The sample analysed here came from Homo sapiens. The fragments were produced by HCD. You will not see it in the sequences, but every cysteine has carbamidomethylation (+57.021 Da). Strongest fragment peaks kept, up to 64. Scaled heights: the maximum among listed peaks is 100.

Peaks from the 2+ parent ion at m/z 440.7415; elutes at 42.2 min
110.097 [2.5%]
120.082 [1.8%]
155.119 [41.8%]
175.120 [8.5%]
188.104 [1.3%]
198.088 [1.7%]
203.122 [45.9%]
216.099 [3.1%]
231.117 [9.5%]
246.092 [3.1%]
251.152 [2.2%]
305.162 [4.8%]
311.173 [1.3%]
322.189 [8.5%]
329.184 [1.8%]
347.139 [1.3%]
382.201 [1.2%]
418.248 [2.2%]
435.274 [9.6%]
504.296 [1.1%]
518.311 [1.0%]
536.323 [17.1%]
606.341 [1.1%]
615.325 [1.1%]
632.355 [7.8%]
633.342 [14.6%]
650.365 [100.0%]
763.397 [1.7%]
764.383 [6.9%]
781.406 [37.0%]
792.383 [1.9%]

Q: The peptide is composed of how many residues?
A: Number of residues: 7.

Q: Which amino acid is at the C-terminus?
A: That is arginine (R).

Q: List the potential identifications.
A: VMNTLFR
Confidence in the match: secure, 99%

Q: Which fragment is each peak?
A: 650.365 -> y5; 203.122 -> a2; 781.406 -> y6; 536.323 -> y4; 633.342 -> y5-NH3; 435.274 -> y3; 231.117 -> b2; 175.120 -> y1; 322.189 -> y2; 632.355 -> y5-H2O; 764.383 -> y6-NH3; 305.162 -> y2-NH3; 246.092 -> int(MN); 216.099 -> int(NT); 418.248 -> y3-NH3; 120.082 -> immonium F; 329.184 -> int(NTL); 198.088 -> int(NT-H2O); 763.397 -> y6-H2O; 188.104 -> int(NT-CO); 311.173 -> int(NTL-H2O); 347.139 -> int(MNT); 382.201 -> y6-H2O(2+); 518.311 -> y4-H2O

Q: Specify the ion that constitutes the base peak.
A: m/z 650.365: y5, the last 5 residues (NTLFR), charge 1+.

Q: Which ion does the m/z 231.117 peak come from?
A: m/z 231.117, ion b2, the first 2 residues (VM), charge 1+.